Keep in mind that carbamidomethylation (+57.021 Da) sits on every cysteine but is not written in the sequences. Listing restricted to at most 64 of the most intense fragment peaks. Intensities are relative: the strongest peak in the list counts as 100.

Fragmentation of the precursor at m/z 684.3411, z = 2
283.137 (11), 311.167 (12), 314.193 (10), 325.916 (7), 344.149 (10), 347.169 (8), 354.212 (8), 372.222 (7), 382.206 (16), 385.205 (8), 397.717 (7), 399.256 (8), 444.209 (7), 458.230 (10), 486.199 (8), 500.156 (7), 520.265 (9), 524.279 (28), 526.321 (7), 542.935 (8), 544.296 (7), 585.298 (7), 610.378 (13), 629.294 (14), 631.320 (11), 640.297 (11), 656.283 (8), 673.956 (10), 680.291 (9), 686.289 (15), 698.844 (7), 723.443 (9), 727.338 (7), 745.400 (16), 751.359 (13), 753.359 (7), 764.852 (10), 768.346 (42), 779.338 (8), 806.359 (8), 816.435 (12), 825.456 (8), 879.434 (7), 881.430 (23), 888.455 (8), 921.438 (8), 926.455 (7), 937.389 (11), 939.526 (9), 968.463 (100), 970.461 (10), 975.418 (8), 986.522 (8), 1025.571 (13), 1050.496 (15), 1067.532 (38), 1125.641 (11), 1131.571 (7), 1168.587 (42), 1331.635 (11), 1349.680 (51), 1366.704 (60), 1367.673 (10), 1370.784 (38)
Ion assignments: y8 (968.463), y6 (768.346), y10 (1168.587), y9 (1067.532), y4 (524.279), y7 (881.430), b4-H2O (382.206), y9-NH3 (1050.496), b3-H2O (283.137), p (1367.673)
Best match: AQTVSLEDYVSR
Confidence in the match: firm
Molecular formula: C58H94N16O22 | Intensity explained: 34% | Bond coverage: 6 of 11 | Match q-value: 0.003 | Precursor neutral mass: 1366.668 Da | Cleavage: one end was not made by the enzyme

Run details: The proteins had been digested by trypsin. Tandem mass spectra were obtained on timsTOF Pro.